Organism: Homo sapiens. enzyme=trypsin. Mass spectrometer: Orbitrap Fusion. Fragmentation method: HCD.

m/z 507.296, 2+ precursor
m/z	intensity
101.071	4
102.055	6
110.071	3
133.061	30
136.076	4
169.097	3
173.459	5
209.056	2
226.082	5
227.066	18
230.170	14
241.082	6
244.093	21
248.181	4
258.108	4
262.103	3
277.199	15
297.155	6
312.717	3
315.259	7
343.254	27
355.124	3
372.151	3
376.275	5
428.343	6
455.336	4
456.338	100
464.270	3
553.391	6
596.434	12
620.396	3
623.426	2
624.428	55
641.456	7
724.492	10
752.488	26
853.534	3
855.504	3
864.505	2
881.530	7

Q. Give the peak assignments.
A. y1 +N 133.061; y2 +E 262.103; b1 +(tmt)-L 343.254; b2 +L 456.338; b3 +P 553.391; b4 +A 624.428; b5 +Q 752.488; b6 +E 881.530; y2-H2O 244.093; y3-H2O 372.151; b6-NH3 864.505; a1 315.259; a2 428.343; a4 596.434; a5 724.492; a6 853.534; PA internal 169.097; QE internal 258.108; PAQ internal 297.155; imm. Q 101.071; imm. E 102.055; tag ion 230.170

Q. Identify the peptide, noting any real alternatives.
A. (tmt)-LLPAQEN
Confidence in the match: 0.99
Close rivals: nothing close

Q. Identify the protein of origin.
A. Mitochondrial enolase superfamily member 1 (ENOSF1, Q7L5Y1), residues 437 to 443.

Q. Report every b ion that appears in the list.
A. b1, b2, b3, b4, b5 and b6.

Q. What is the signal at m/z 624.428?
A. The peak at m/z 624.428 is assigned to b4, which represents the first 4 residues (LLPA), charge 1+.

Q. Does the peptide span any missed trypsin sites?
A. Zero missed sites.